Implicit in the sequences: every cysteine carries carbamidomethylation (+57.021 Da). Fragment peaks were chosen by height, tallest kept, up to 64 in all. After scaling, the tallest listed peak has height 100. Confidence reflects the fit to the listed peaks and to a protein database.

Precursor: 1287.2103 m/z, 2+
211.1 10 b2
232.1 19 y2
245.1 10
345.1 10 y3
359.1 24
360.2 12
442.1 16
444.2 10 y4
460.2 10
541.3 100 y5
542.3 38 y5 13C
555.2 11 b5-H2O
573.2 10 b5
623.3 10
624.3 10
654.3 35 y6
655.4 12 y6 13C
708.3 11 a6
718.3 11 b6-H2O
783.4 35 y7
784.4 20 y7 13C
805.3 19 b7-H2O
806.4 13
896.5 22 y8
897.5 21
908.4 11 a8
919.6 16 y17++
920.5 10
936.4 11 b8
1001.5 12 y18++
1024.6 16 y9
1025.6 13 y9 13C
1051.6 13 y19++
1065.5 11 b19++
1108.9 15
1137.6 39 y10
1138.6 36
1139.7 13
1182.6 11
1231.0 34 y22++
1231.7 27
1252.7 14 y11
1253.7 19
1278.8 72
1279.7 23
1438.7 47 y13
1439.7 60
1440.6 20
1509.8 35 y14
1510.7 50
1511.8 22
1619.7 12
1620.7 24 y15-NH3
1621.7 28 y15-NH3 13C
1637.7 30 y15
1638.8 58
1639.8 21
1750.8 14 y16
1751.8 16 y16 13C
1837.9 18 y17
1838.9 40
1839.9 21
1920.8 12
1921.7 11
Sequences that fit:
1) LPFNTYSIQAGEDLKIEIPVIGR [0.99]
Mods: none
Calculated mass: 2572.3901 Da
Precursor mass error: +6.2 ppm
Intensity explained: 53%
Bond coverage: 19 of 22
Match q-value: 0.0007
Protein: Titin (TTN, Q8WZ42)
Taxon: Homo sapiens
Order not shown by the fragments: F3-N4, G11-E12, G22-R23

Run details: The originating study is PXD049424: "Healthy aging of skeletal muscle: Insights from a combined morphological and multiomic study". Source species: Homo sapiens. Sample conditions: material: skeletal muscle biopsy; clinical group: healthy (no neuromuscular disorder); extract: whole tissue protein lysate, tryptic digest. The protein sample was treated with trypsin for digestion. Instrument: Orbitrap Fusion Lumos (fragmentation by HCD). Fragment m/z values are accurate only to about 0.5.